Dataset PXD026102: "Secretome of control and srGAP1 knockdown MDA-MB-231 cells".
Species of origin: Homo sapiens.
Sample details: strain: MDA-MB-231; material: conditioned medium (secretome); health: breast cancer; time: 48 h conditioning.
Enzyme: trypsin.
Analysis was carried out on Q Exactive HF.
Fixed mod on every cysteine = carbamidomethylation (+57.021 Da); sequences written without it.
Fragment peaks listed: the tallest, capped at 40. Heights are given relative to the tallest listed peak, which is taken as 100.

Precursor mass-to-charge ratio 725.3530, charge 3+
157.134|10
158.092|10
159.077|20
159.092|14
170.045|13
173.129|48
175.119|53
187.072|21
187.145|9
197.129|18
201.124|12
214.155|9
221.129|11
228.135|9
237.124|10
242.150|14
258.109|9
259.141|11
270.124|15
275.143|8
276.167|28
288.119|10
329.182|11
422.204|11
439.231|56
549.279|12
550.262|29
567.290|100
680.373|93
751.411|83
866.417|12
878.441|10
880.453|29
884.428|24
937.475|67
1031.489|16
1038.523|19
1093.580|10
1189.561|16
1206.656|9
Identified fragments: -
Leading candidate: no peptide assigned